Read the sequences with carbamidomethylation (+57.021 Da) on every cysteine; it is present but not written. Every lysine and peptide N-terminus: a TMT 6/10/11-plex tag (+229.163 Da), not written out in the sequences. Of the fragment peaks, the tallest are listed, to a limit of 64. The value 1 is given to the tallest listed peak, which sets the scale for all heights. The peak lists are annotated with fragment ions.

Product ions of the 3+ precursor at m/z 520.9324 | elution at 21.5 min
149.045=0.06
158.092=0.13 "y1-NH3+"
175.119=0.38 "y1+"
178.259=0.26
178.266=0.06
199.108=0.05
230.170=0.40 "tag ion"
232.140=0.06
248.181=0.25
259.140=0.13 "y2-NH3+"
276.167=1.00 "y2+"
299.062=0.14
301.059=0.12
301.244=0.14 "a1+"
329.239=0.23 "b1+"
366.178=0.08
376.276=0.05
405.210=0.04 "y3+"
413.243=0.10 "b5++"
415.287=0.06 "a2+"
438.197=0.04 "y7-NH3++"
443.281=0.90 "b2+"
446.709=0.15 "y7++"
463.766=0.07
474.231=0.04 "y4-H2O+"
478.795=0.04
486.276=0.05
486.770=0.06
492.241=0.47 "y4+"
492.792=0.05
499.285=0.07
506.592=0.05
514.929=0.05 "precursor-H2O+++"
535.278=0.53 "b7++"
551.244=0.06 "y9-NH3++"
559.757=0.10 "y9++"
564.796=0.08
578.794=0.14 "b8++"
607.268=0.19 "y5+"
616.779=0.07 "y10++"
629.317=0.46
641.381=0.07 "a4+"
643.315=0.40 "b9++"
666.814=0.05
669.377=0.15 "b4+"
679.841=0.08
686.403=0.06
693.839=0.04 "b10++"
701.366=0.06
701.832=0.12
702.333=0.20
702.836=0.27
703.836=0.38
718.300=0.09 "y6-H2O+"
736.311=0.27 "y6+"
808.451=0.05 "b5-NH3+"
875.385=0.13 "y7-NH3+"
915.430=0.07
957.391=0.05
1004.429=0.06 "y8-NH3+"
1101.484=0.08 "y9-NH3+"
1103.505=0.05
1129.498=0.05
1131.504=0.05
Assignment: VNPEREDSETR (confidence 99%)
PTMs: only the fixed ones | Formula: C60[13C]4H106N19[15N]O25 | Calculated mass: 1559.7743 Da | Precursor mass error: +0.7 ppm | Explained intensity: 65% | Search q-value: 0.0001 | Order not fixed by the main ion series: P3-E4

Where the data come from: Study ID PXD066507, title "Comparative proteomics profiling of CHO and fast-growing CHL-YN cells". Source species: Cricetulus griseus. Conditions of this sample: tmt channels: CHO-K1-IgG cells, CHL-YN-IgG cells, lung tissue (triplicates); fraction: 24. Protease for the digest: trypsin. Which instrument and fragmentation? Orbitrap Fusion Lumos and HCD.